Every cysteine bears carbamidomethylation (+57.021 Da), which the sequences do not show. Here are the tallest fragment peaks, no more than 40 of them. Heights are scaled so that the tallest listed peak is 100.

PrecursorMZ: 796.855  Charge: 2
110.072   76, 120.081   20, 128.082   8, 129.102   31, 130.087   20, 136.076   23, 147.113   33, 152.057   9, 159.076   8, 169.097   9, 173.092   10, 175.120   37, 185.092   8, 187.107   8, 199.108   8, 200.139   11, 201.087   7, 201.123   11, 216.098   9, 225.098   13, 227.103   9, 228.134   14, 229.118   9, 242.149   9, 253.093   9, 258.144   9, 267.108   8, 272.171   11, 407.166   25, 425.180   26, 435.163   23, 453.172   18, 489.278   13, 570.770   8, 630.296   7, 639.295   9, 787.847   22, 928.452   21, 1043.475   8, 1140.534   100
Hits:
1. EADHPDFYESLNR | near certain, 99%
Modified residues: none | Bonds covered: 7 of 12 | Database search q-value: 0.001 | Species: Caenorhabditis elegans | Order not shown by the fragments: E1-A2, F7-E9, S10-N12
Peak labels:
110.072   76 [imm(H)], 120.081   20 [imm(F)], 128.082   8 [?], 129.102   31 [?], 130.087   20 [?], 136.076   23 [imm(Y)], 147.113   33 [?], 152.057   9 [?], 159.076   8 [?], 169.097   9 [?], 173.092   10 [a2], 175.120   37 [y1], 185.092   8 [?], 187.107   8 [?], 199.108   8 [?], 200.139   11 [internal LN-CO], 201.087   7 [b2], 201.123   11 [internal SL], 216.098   9 [?], 225.098   13 [internal DH-CO], 227.103   9 [?], 228.134   14 [internal LN], 229.118   9 [?], 242.149   9 [?], 253.093   9 [internal DH], 258.144   9 [?], 267.108   8 [?], 272.171   11 [?], 407.166   25 [?], 425.180   26 [a4], 435.163   23 [b4-H2O], 453.172   18 [b4], 489.278   13 [y4], 570.770   8 [y9²⁺], 630.296   7 [y10-H2O²⁺], 639.295   9 [y10²⁺], 787.847   22 [precursor-H2O²⁺], 928.452   21 [y7], 1043.475   8 [y8], 1140.534   100 [y9]

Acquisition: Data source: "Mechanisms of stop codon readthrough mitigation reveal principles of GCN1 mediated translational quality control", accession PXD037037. The study covers Caenorhabditis elegans and Homo sapiens. The proteins had been digested by trypsin. The spectra come from Q Exactive HF, and fragmentation was by HCD.